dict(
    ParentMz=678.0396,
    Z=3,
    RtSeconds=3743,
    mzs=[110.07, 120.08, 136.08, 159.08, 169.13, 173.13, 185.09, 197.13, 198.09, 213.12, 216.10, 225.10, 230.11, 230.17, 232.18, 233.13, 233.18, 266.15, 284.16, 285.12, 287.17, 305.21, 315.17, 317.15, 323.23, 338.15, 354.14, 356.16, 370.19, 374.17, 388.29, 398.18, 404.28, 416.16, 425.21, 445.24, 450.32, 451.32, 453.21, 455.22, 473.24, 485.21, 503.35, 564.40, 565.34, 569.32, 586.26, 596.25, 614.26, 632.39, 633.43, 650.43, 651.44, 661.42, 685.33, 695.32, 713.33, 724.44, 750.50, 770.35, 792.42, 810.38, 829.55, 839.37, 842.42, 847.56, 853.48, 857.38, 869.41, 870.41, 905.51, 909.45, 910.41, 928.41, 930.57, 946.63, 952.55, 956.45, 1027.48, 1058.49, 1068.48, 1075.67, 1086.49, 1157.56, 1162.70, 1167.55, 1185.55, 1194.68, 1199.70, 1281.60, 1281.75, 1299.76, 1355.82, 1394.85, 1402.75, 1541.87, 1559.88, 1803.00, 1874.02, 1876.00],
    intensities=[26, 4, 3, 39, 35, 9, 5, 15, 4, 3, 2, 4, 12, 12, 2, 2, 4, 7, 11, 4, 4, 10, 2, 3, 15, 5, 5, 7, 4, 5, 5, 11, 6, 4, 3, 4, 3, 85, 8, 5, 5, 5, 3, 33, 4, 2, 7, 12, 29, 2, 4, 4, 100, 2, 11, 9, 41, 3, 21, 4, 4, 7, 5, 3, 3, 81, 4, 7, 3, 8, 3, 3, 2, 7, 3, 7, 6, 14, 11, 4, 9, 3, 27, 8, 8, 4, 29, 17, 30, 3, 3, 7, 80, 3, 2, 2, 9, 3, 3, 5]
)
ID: SAASGVPYHSEVPVSLK[TMTpro], 99%
Mods: a TMTpro tag on K17
Theoretical neutral mass: 2031.0961 Da
Precursor error: +0.4 ppm
Explained intensity: 67%
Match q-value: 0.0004
Assignments:
110.07,H immonium
136.08,Y immonium
159.08,b2
169.13,int(VP-CO)
197.13,int(VP)
198.09,int(ASG-H2O)
216.10,int(ASG)
225.10,int(HS)
230.11,b3
266.15,int(PVS-H2O)
284.16,int(PVS)
305.21,tag ion
315.17,int(ASGV)
317.15,b4
354.14,int(HSE)
356.16,b5-H2O
374.17,b5
398.18,int(PYH)
445.24,a6
451.32,y1
453.21,int(HSEV)
455.22,b6-H2O
473.24,b6
485.21,int(PYHS)
564.40,y2
614.26,int(PYHSE)
633.43,y3-H2O
651.44,y3
713.33,int(PYHSEV)
750.50,y4
829.55,y5-H2O
842.42,a9
847.56,y5
870.41,b9
946.63,y6
1058.49,a11
1068.48,b11-H2O
1075.67,y7
1086.49,b11
1157.56,a12
1162.70,y8
1167.55,b12-H2O
1185.55,b12
1281.75,y9-H2O
1299.76,y9
1541.87,y11-H2O
1559.88,y11
1803.00,y14

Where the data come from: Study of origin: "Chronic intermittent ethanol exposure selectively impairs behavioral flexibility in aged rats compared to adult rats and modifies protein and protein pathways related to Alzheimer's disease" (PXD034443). The specimen is from Rattus norvegicus. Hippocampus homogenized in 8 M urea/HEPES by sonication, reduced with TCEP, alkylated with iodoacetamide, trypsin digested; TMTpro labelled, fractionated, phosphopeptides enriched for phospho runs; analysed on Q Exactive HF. The sample: material: hippocampus; time: young adult (8 weeks old at start); tmt mix: ethanol gavage and water gavage rats; fraction: 7. Digestion was done with trypsin. Instrument: Q Exactive HF.